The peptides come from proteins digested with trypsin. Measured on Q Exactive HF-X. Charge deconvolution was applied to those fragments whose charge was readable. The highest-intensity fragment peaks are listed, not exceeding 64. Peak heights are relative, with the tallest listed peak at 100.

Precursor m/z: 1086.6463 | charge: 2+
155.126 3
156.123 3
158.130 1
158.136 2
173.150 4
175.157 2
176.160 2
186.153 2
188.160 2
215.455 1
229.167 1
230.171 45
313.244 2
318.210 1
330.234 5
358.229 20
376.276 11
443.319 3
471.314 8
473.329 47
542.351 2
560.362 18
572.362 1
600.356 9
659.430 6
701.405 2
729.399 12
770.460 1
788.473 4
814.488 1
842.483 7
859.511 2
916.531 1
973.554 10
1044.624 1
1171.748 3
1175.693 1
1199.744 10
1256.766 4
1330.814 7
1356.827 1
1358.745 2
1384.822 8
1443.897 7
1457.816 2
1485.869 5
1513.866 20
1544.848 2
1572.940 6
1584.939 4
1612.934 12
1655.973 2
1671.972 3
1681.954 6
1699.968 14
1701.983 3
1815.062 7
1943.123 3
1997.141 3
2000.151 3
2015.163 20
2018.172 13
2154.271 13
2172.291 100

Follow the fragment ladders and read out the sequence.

Precursor neutral mass is 2171.278 Da (m/z 1086.6463, charge state 2+).

y ladder from the C-terminus, baseline water + proton = 19.018:
y1 376.276: +357.258 = K(+229.16)
y2 473.329: +97.053 = P
y3 560.362: +87.033 = S
y4 659.430: +99.068 = V
y5 788.473: +129.043 = E
y6 916.531: +128.058 = Q
y7 973.554: +57.023 = G
y8 1330.814: +357.260 = K(+229.16)
y9 1443.897: +113.083 = L/I
y10 1572.940: +129.043 = E
y11 1701.983: +129.043 = E
y12 1815.062: +113.079 = L/I
MH+ exceeds the last y ion by 357.22, corresponding to Q with the terminal +229.16

The b series goes from the N-terminus, and its starting value is a proton (1.007):
b1 358.229: +357.222 = Q with the terminal +229.16
b2 471.314: +113.085 = L/I
b3 600.356: +129.042 = E
b4 729.399: +129.043 = E
b5 842.483: +113.084 = L/I
b6 1199.744: +357.261 = K(+229.16)
b7 1256.766: +57.022 = G
b8 1384.822: +128.056 = Q
b9 1513.866: +129.044 = E
b10 1612.934: +99.068 = V
b11 1699.968: +87.034 = S
Taking water and the last b ion from MH+ leaves 454.31 = a gap that could be K(+229.16) + P

The peptide assignment is [TMT6plex]-QIEELK[TMT6plex]GQEVSPK[TMT6plex], for which the calculated mass is 2171.277 Da. Caveat: nothing in these steps tells L from I.

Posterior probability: 99%
Marked peaks:
cleaved tag: 230.171
a1: 330.234
b1: 358.229
y1: 376.276
a2: 443.319
b2: 471.314
y2: 473.329
y3-H2O: 542.351
y3: 560.362
a3: 572.362
b3: 600.356
y4: 659.430
a4: 701.405
b4: 729.399
y5-H2O: 770.460
y5: 788.473
a5: 814.488
b5: 842.483
y6: 916.531
y7: 973.554
a6: 1171.748
b6: 1199.744
b7: 1256.766
y8: 1330.814
a8: 1356.827
b8: 1384.822
y9: 1443.897
a9: 1485.869
b9: 1513.866
y10: 1572.940
a10: 1584.939
b10: 1612.934
a11: 1671.972
b11-H2O: 1681.954
b11: 1699.968
y11: 1701.983
y12: 1815.062
p: 2172.291